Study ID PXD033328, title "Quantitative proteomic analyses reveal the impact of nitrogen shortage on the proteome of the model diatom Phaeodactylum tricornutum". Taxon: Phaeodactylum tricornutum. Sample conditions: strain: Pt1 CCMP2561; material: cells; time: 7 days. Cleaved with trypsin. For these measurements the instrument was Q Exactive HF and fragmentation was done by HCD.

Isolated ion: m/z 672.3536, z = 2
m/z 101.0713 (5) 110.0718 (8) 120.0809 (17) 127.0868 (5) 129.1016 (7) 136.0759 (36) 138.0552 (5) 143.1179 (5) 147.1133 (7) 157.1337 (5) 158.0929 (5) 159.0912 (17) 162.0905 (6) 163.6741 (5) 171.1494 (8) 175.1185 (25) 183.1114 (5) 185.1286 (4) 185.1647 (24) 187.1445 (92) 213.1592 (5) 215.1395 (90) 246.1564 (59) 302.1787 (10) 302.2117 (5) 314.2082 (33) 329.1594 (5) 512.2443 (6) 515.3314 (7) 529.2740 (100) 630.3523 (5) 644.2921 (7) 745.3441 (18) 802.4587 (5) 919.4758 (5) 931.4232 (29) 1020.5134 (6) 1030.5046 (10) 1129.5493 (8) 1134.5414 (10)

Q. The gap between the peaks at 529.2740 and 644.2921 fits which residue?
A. A residue mass of 115.0269, that of aspartate (D), matches the observed gap of 115.0181.

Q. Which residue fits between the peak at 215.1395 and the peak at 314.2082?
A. Observed 99.0687, residue mass 99.0684, matched to valine (V).

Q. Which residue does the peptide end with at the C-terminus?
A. Residue: arginine (R).

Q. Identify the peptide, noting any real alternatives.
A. TIVVWTDPADAR - high

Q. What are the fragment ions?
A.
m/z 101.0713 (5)[n/a] 110.0718 (8)[n/a] 120.0809 (17)[n/a] 127.0868 (5)[n/a] 129.1016 (7)[n/a] 136.0759 (36)[n/a] 138.0552 (5)[n/a] 143.1179 (5)[n/a] 147.1133 (7)[n/a] 157.1337 (5)[n/a] 158.0929 (5)[y1-NH3] 159.0912 (17)[imm. W] 162.0905 (6)[n/a] 163.6741 (5)[n/a] 171.1494 (8)[n/a] 175.1185 (25)[y1] 183.1114 (5)[n/a] 185.1286 (4)[n/a] 185.1647 (24)[internal IV-CO] 187.1445 (92)[a2] 213.1592 (5)[internal IV] 215.1395 (90)[b2] 246.1564 (59)[y2] 302.1787 (10)[n/a] 302.2117 (5)[n/a] 314.2082 (33)[b3] 329.1594 (5)[n/a] 512.2443 (6)[y5-NH3] 515.3314 (7)[n/a] 529.2740 (100)[y5] 630.3523 (5)[n/a] 644.2921 (7)[y6] 745.3441 (18)[y7] 802.4587 (5)[n/a] 919.4758 (5)[n/a] 931.4232 (29)[y8] 1020.5134 (6)[n/a] 1030.5046 (10)[y9] 1129.5493 (8)[y10] 1134.5414 (10)[n/a]

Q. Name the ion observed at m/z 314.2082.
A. The peak at m/z 314.2082 comes from b3, that is, the first 3 residues (TIV), charge 1+.

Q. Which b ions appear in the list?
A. b2 and b3.

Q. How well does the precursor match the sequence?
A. A theoretical m/z of 672.3513 puts the error at +3.4 ppm.

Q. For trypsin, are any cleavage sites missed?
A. Missed sites: 0.